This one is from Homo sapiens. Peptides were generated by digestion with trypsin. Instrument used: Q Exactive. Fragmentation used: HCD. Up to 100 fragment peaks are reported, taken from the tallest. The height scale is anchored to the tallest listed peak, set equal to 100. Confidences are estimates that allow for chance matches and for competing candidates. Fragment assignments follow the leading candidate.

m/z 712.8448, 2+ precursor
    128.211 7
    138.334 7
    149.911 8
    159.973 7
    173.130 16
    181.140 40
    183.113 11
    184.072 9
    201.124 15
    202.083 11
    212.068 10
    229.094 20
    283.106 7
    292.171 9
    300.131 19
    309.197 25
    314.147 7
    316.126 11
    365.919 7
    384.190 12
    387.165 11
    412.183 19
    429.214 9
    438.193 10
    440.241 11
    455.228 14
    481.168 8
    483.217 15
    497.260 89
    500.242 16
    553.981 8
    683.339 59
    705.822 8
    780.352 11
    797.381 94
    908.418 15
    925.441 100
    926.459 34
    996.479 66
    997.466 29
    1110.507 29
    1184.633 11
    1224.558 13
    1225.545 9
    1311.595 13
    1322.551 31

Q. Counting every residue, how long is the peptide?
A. Residues: 12.

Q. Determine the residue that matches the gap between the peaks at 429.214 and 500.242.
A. Difference 71.028, in line with alanine (A) (residue mass 71.037).

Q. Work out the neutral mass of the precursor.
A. 1423.675 Da, i.e. (m/z − 1.00728) × 2.

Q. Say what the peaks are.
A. y1 at 181.140; y2 at 309.197; y3 at 440.241; y4 at 497.260; y5 at 683.339; y6 at 797.381; y7 at 925.441; y8 at 996.479; y9 at 1110.507; y10 at 1224.558; y11 at 1311.595; b2 at 201.124; b4 at 429.214; b5 at 500.242; y2-17 at 292.171; y6-17 at 780.352; y7-17 at 908.418; b2-18 at 183.113; b4-17 at 412.183; b5-17 at 483.217; a2 at 173.130; internal-SN-18 at 184.072; internal-SN at 202.083; internal-NN at 229.094; internal-NNA at 300.131; internal-NAQ at 314.147; internal-SNN at 316.126; internal-SNNA at 387.165

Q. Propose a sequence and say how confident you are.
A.
1) LSNNAQNWGMQR(+6.02): 0.99

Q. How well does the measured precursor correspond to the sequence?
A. theoretical_mz=712.8434; error=+2.0 ppm.

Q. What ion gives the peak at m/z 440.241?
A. What appears at m/z 440.241 is y3, namely the last 3 residues (MQR), charge 1+.

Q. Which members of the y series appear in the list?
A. y1, y2, y3, y4, y5, y6, y7, y8, y9, y10 and y11.

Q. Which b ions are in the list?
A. b2, b4 and b5.